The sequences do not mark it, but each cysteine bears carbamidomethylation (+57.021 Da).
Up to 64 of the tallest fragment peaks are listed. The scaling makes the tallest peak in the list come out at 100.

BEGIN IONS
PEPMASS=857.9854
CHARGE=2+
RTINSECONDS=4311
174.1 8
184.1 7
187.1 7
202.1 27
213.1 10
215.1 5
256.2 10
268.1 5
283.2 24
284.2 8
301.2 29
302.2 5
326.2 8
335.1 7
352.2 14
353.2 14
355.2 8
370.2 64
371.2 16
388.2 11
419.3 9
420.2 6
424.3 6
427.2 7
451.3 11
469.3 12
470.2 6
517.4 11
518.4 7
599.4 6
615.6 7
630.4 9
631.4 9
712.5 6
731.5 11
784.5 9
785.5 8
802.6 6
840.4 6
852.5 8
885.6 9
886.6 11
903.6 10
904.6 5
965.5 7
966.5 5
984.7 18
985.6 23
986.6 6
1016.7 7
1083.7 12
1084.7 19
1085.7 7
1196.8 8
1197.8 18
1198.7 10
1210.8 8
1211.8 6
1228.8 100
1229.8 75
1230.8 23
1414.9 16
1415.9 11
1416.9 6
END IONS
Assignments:
| m/z | ion |
|---|---|
| 517.4 | y5 |
| 630.4 | y6 +L |
| 731.5 | y7 +T |
| 802.6 | y8 +A |
| 903.6 | y9 +T |
| 1016.7 | y10 +I |
| 1228.8 | y12 +PD |
| 1414.9 | y14 +SV |
| 202.1 | b2 +NS |
| 301.2 | b3 +V |
| 388.2 | b4 +S |
| 984.7 | b10 |
| 1085.7 | b11 +T |
| 1198.7 | b12 +L |
| 886.6 | y9-NH3 |
| 1210.8 | y12-H2O |
| 184.1 | b2-H2O |
| 283.2 | b3-H2O |
| 370.2 | b4-H2O |
| 469.3 | b5-H2O |
| 174.1 | a2 |
| 784.5 | y8-H2O or a8 |
| 885.6 | y9-H2O or a9 |
| 904.6 | y9 13C |
| 1229.8 | y12 13C |
| 1415.9 | y14 13C |
First choice: NSVSVPDITATLGTLVK
Confidence: 99%
Modifications: none | Elemental formula: C75H131N19O26 | Monoisotopic mass: 1713.9513 Da | Precursor error: +2.9 ppm | Explained intensity: 59% | Protein: Uncharacterized protein (Tb05.27M3.474, Q57Z60) | Location: 734-750 | Organism: Trypanosoma brucei

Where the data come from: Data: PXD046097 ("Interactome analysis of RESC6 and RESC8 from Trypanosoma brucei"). The sample derives from Trypanosoma brucei. Sample details: strain: procyclic form 29-13; material: mitochondrial extract; extract: streptavidin pulldown of biotinylated proteins; genotype: RESC6-TurboID, RESC14 RNAi. The peptides come from proteins digested with trypsin. Fragmentation: HCD; instrument: Orbitrap Fusion Lumos. Fragment tolerance: 0.5 m/z.